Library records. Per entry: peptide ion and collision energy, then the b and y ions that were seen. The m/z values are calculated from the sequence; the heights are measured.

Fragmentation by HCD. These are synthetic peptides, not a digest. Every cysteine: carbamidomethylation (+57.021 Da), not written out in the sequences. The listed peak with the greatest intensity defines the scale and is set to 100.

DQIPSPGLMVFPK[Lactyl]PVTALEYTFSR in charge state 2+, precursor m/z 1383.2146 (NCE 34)
175.119 26 y1
244.093 65 b2
262.151 9 y2
510.267 7 y4
673.330 16 y5
802.373 8 y6
986.494 7 y8
1283.663 34 y11
1483.779 8 y12
1580.832 100 y13
1727.900 40 y14
1826.969 11 y15

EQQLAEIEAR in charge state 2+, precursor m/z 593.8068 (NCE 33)
175.119 13 y1
246.156 25 y2
258.108 14 b2
344.685 1 y6²⁺
375.199 16 y3
386.167 8 b3
488.283 29 y4
499.251 1 b4
617.325 56 y5
688.362 100 y6
801.446 57 y7
929.505 50 y8

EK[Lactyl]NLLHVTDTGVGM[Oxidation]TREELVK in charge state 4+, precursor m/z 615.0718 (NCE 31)
147.113 100 y1
246.181 28 y2
279.150 2 b4²⁺
330.166 45 b2
341.183 5 y8³⁺
359.265 17 y3
393.213 2 y10³⁺
404.222 17 b6²⁺
437.753 6 y7²⁺
444.209 24 b3
488.308 8 y4
511.271 14 y8²⁺
539.782 19 y9²⁺
557.293 21 b4
596.637 15 y16³⁺
617.350 15 y5
617.827 36 y11²⁺
634.331 30 y17³⁺
668.350 50 y12²⁺
670.377 21 b5
672.026 8 y18³⁺
690.362 11 b12²⁺
710.040 73 y19³⁺
725.864 15 y13²⁺
773.452 2 y6
776.388 39 y14²⁺
776.746 12 y20³⁺
807.436 17 b6
825.922 43 y15²⁺
894.451 13 y16²⁺
950.993 15 y17²⁺
985.486 2 b17²⁺
1078.556 5 y9
1122.579 1 b9
1280.648 2 b11
1650.837 4 y15

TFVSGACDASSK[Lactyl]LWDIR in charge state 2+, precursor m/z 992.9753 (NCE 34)
175.119 50 y1
249.123 46 b2
288.203 100 y2
348.192 7 b3
403.230 20 y3
589.309 10 y4
1147.611 12 y9
1262.638 11 y10

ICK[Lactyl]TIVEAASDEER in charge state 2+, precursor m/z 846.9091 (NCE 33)
175.119 26 y1
304.162 12 y2
433.204 18 y3
548.231 5 y4
635.263 14 y5
706.300 17 y6
777.337 46 y7
906.380 63 y8
1005.448 100 y9
1118.532 58 y10
1219.580 78 y11
1419.696 44 y12

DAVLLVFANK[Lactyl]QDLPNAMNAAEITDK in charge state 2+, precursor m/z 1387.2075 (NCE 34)
147.113 8 y1
187.071 16 b2
262.140 13 y2
286.140 87 b3
363.187 37 y3
399.224 91 b4
476.271 26 y4
512.308 63 b5
605.314 16 y5
611.376 31 b6
676.351 24 y6
747.388 23 y7
758.445 10 b7
829.482 10 b8
861.431 28 y8
992.472 18 y9
1063.509 15 y10
1143.641 19 b10
1177.552 6 y11
1274.604 100 y12
1502.716 11 y14
1630.774 9 y15
1830.890 6 y16
1944.933 6 y17

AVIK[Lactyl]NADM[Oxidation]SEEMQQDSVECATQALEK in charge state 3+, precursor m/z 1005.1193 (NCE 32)
147.113 51 y1
171.113 33 b2
276.155 68 y2
284.197 23 b3
389.239 76 y3
460.277 100 y4
466.231 10 b8²⁺
484.313 31 b4
509.747 5 b9²⁺
574.269 13 b10²⁺
588.335 44 y5
598.356 21 b5
638.790 23 b11²⁺
669.393 50 b6
689.383 54 y6
704.310 2 b12²⁺
760.420 55 y7
768.339 6 b13²⁺
784.420 16 b7
803.872 6 y14²⁺
832.369 36 b14²⁺
869.393 5 y15²⁺
889.882 17 b15²⁺
931.455 22 b8
1018.487 11 b9
1047.454 2 b18²⁺
1127.469 5 b19²⁺
1147.530 20 b10
1276.573 78 b11
1407.613 27 b12
1434.123 4 b25²⁺
1535.672 10 b13

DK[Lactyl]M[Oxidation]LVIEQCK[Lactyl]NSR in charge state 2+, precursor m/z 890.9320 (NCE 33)
175.119 45 y1
316.150 100 b2
376.194 10 y3
463.186 94 b3
576.270 32 b4
675.338 16 b5

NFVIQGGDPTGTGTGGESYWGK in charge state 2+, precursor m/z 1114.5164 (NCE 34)
147.113 9 y1
204.134 14 y2
262.119 68 b2
361.187 100 b3
390.214 23 y3
474.271 7 b4
553.277 6 y4
640.309 10 y5
883.394 14 y8
1041.464 14 y10
1199.533 17 y12
1397.633 40 y14
1626.703 11 y17

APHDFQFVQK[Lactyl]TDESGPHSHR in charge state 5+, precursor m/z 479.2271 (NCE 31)
169.097 7 b2
175.119 58 y1
200.109 2 y3²⁺
230.786 2 y6³⁺
259.797 4 y7³⁺
268.638 4 y4²⁺
284.629 3 b5²⁺
312.178 22 y2
317.164 2 y5²⁺
345.675 26 y6²⁺
348.659 14 b6²⁺
389.191 77 y7²⁺
399.210 34 y3
421.183 23 b4
453.712 32 y8²⁺
471.727 22 b8²⁺
484.227 8 y12³⁺
496.237 5 b12³⁺
511.226 100 y9²⁺
535.756 10 b9²⁺
536.269 16 y4
561.750 43 y10²⁺
566.273 7 y14³⁺
568.251 7 b5
635.814 6 b10²⁺
661.808 11 y11²⁺
686.338 1 b11²⁺
690.343 17 y6
696.310 23 b6
725.837 8 y12²⁺
774.361 1 y19³⁺
775.371 2 y13²⁺
777.375 12 y7
843.378 23 b7
906.418 6 y8
942.447 21 b8
1070.505 1 b9
1122.492 2 y10

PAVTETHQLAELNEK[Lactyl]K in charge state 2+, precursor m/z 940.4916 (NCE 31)
147.113 51 y1
169.097 100 b2
268.166 40 b3
347.229 87 y2
476.271 8 y3
498.256 16 b5
590.314 66 y4
599.304 27 b6
641.344 70 y10²⁺
736.362 19 b7
806.912 64 y13²⁺
832.441 33 y6
856.447 10 y14²⁺
864.421 27 b8
977.505 67 b9
1048.542 17 b10
1144.621 35 y9
1177.585 22 b11
1281.680 6 y10
1290.669 4 b12
1382.727 30 y11
1511.770 35 y12
1533.754 17 b14
1612.818 12 y13

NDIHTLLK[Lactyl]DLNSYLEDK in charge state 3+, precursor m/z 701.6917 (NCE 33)
147.113 20 y1
230.077 19 b2
262.140 56 y2
343.161 13 b3
391.182 32 y3
480.220 29 b4
504.266 57 y4
561.793 15 b9²⁺
581.268 50 b5
648.820 2 y10²⁺
667.330 34 y5
694.352 64 b6
718.873 3 b12²⁺
754.362 76 y6
807.436 89 b7
868.405 100 y7
981.489 33 y8
1007.552 19 b8
1096.516 50 y9
1122.579 72 b9
1235.663 5 b10
1296.632 11 y10
1409.716 3 y11